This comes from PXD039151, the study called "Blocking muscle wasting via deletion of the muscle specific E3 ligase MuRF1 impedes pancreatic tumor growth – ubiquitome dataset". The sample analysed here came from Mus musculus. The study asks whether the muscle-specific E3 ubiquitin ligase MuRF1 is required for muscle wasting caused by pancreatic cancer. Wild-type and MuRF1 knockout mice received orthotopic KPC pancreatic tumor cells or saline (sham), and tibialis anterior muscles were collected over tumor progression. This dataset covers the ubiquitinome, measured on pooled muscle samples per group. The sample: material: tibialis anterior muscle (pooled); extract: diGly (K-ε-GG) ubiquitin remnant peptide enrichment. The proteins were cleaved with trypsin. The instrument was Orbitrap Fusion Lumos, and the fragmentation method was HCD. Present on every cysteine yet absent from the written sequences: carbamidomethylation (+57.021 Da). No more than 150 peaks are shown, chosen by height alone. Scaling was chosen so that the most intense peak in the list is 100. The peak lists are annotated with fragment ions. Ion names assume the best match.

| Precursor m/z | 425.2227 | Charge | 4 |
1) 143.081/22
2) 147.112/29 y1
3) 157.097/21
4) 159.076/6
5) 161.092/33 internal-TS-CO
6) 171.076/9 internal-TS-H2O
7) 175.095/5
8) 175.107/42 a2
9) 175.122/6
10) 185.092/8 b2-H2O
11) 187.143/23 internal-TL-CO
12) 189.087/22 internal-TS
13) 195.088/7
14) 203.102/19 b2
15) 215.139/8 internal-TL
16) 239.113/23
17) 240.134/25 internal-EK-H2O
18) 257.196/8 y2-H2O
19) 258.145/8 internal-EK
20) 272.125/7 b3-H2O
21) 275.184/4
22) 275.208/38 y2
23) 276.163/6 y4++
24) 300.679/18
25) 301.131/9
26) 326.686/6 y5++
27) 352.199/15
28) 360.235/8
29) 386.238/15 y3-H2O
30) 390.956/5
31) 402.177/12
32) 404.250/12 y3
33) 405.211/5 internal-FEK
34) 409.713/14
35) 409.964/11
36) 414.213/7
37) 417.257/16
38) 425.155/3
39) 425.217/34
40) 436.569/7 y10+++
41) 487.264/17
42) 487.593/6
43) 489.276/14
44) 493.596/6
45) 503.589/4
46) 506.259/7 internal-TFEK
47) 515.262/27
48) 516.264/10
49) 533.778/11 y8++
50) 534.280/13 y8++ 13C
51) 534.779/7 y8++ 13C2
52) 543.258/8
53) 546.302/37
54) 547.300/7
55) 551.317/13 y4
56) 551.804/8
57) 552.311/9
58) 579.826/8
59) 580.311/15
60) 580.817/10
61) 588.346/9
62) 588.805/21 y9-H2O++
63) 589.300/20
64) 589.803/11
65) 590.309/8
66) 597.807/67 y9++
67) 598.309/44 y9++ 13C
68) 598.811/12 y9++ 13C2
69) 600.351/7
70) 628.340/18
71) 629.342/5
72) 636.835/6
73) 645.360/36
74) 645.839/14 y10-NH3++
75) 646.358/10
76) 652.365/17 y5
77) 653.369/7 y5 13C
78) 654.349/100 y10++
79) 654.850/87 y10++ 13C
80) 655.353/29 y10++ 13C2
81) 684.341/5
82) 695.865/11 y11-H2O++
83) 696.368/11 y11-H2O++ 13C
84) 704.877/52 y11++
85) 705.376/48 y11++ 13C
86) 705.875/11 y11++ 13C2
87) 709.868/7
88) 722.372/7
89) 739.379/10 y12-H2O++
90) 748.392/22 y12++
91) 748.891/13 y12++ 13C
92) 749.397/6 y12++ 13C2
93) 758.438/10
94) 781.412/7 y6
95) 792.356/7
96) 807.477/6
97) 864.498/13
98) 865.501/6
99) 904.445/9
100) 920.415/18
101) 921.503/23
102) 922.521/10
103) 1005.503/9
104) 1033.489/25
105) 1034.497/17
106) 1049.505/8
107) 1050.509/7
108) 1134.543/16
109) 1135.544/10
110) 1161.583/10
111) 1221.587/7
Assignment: TTSTLQREETFEKK
Match probability: 99%
PTMs: none
Elemental formula: C72H120N20O27
Calculated mass: 1696.8632 Da
Precursor mass error: -0.9 ppm
Intensity explained: 55%
Backbone bonds with an ion: 11 of 13
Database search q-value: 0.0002
Protein match: Myomesin-1 (Myom1, Q62234)
Position in protein: 207-220
Organism: Mus musculus
Precursor neutral mass: 1696.862 Da
Residues whose order the peaks leave open: R7-E8